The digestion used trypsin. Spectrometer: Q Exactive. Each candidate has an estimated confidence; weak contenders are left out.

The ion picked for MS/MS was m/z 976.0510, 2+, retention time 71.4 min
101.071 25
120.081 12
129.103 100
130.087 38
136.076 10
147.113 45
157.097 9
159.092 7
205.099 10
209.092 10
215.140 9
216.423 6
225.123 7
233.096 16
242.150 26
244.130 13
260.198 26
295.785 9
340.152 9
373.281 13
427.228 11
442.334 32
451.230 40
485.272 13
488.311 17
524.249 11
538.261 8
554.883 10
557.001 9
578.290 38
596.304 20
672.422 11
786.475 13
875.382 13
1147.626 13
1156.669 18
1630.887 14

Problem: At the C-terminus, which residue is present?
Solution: That is lysine (K).

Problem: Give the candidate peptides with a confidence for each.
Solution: [Gln->pyro-Glu]-QLDKQTVQLQNAIDLLK 0.99

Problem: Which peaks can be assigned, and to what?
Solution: 147.113: y1 | 260.198: y2 | 373.281: y3 | 488.311: y4 | 672.422: y6 | 786.475: y7 | 225.123: b2 | 340.152: b3 | 596.304: b5 | 129.103: y1-H2O | 130.087: y1-NH3 | 578.290: b5-H2O | 1147.626: b10-H2O | 427.228: int(LQNA) | 485.272: int(LDKQ) | 101.071: Q immonium

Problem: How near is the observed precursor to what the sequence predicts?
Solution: With a calculated m/z of 976.0466, the error comes to +4.5 ppm.

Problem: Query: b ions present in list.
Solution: b2, b3 and b5.